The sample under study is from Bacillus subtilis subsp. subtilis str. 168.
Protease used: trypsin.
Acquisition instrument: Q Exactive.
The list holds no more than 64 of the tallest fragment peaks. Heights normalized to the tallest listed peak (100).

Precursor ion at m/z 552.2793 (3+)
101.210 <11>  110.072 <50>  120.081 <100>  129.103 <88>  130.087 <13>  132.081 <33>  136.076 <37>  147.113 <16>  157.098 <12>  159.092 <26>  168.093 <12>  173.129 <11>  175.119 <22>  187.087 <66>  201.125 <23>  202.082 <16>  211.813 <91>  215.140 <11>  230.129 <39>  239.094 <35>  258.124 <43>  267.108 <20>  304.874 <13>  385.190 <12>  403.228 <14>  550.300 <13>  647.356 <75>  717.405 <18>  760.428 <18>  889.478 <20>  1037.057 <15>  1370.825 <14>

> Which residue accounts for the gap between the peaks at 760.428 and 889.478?
The two peaks differ by 129.050; this matches glutamate (E), residue mass 129.043.

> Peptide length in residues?
Length: 13 residues.

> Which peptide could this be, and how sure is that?
AWLEEHEIPFVER (prob. 0.99)

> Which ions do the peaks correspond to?
H immonium = 110.072; F immonium = 120.081; W immonium = 159.092; y1 = 175.119; a2 = 230.129; b2 = 258.124; int. EH = 267.108; y3 = 403.228; y4 = 550.300; y5 = 647.356; y6 = 760.428; y7 = 889.478

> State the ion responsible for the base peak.
mz=120.081; ion=F immonium; description=the immonium ion of phenylalanine